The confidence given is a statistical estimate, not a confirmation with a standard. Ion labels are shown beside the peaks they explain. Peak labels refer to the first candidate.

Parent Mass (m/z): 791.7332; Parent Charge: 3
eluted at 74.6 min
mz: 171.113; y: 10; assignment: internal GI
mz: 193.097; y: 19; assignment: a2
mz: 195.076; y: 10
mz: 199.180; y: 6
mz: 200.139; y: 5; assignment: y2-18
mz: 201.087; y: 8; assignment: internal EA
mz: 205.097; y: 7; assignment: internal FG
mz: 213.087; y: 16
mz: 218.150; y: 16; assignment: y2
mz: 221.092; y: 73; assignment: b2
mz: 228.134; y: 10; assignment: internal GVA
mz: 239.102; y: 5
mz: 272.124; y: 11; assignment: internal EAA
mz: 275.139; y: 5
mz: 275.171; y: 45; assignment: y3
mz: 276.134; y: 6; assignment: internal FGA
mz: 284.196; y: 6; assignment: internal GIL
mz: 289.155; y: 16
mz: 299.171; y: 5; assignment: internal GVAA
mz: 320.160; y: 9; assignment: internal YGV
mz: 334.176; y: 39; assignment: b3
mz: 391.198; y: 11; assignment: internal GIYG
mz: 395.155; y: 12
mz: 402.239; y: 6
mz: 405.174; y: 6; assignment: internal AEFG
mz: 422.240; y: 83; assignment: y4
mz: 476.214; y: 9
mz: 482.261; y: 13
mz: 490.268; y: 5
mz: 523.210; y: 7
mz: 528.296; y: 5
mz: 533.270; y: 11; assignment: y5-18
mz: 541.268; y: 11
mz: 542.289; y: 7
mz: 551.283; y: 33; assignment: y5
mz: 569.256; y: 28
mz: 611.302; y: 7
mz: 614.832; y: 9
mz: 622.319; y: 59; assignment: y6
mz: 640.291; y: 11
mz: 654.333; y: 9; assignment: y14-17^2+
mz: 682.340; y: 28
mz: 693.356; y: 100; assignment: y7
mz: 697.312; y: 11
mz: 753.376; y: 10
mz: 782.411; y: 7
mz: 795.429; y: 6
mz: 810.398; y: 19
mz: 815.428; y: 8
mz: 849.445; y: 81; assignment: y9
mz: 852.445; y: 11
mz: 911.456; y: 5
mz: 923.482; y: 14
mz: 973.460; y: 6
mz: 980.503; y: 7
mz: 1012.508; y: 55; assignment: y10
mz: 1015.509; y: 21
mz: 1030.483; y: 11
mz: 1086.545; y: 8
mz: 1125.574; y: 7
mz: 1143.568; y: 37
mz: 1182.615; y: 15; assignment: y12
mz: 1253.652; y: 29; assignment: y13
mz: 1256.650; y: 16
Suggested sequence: YGILGVEM[+57.0215]EAAGIYGVAAEFGAK, 15%; YGILGVEME[+57.0215]AAGIYGVAAEFGAK, 15%; YGILGVE[+57.0215]MEAAGIYGVAAEFGAK, 15%
Same sequence; the site is what is uncertain.
Measured neutral mass: 2372.178 Da

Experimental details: Sample from Escherichia coli. The digesting enzyme was trypsin. The peptide ions were fragmented by HCD; the mass spectrometer was Q Exactive.